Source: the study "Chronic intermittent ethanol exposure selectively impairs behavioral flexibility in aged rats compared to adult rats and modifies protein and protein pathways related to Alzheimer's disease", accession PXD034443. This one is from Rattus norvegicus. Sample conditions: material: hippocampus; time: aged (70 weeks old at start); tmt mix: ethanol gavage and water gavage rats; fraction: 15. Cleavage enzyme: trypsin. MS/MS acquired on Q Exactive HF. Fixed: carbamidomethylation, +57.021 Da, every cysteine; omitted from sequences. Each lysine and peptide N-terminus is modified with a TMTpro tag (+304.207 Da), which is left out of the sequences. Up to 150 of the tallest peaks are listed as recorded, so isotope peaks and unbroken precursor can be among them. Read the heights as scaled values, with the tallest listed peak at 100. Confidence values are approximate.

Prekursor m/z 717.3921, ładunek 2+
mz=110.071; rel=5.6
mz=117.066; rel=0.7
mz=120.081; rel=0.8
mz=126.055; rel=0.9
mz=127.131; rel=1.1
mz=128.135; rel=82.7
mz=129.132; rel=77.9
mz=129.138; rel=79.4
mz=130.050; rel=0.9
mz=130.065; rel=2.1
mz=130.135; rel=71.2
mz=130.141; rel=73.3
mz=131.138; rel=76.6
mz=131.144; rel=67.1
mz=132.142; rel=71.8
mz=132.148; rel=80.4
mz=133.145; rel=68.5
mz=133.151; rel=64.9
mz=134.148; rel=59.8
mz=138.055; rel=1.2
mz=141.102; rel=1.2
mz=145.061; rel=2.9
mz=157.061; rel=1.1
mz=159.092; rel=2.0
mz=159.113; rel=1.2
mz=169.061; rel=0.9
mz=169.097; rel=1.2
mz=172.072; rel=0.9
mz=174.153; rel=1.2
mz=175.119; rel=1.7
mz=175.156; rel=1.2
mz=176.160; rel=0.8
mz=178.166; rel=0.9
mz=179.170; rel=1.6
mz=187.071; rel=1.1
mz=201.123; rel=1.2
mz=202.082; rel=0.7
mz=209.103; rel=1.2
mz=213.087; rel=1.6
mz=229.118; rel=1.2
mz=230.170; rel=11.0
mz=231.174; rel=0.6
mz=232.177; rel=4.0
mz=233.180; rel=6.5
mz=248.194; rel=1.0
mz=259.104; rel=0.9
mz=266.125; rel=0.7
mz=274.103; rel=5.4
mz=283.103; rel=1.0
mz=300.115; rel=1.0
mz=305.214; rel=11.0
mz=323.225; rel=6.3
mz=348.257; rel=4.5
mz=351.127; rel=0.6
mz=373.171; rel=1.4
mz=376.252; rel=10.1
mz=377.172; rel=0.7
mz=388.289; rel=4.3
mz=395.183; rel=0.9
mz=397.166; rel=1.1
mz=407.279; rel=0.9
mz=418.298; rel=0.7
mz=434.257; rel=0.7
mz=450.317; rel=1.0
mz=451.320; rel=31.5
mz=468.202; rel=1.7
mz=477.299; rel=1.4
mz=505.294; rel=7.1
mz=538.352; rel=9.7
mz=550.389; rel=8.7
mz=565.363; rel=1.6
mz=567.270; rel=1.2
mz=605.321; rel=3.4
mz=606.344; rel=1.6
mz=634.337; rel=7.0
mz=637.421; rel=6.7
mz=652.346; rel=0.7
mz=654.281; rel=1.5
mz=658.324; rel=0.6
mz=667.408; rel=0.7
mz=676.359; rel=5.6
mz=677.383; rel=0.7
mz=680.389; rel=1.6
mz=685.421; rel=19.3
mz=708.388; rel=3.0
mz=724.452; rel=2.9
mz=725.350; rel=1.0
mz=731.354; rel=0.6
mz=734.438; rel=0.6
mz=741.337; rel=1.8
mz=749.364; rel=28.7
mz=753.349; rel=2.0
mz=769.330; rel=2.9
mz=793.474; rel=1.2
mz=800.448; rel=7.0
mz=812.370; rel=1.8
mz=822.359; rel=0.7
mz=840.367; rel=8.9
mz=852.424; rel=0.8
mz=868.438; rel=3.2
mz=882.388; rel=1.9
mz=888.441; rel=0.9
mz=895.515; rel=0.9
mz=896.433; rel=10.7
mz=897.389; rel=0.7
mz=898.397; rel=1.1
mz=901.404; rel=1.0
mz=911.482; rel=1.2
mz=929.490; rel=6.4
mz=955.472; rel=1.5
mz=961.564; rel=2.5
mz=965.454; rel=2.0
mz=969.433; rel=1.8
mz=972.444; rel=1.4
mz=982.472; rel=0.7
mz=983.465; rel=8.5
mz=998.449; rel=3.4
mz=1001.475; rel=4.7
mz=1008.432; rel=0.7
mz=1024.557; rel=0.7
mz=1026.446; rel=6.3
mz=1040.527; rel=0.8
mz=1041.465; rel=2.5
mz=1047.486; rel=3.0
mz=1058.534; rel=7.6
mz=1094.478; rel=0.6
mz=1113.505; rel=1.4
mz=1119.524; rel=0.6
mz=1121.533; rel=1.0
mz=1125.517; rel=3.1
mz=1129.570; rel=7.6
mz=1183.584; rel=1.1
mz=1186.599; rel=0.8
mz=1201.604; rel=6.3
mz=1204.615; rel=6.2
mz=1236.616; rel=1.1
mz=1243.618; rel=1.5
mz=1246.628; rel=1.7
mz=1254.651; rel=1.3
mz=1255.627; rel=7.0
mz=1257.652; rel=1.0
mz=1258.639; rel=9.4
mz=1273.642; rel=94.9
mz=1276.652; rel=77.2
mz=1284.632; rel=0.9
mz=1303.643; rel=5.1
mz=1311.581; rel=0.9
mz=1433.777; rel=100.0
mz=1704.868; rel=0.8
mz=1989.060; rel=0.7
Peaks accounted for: imm F 120.081, reporter ion 127.131, reporter ion 128.135, reporter ion 129.132, reporter ion 129.138, reporter ion 130.135, reporter ion 130.141, reporter ion 131.138, reporter ion 131.144, reporter ion 132.142, reporter ion 132.148, reporter ion 133.145, reporter ion 133.151, reporter ion 134.148, tag ion 305.214, a1 348.257, b1 376.252, y1 451.320, a2 477.299, b2 505.294, y2 538.352, a3 606.344, b3 634.337, y3-H2O 667.408, y3 685.421, precursor-H2O++ 708.388, b4-H2O 731.354, b4 749.364, y4 800.448, a5 868.438, b5 896.433, y5-H2O 911.482, y5 929.490, a6 955.472, b6-H2O 965.454, b6 983.465, y6-H2O 1040.527, y6 1058.534, precursor 1433.777
Suggested sequence: AEEDFSK, very high
Elemental formula: C51[13C]14H102N10[15N]4O21; Precursor error: +0.1 ppm; Matched intensity: 74%; Backbone bonds with an ion: 6 of 6; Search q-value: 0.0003; Precursor neutral mass: 1432.770 Da; Residues the ladder does not order: none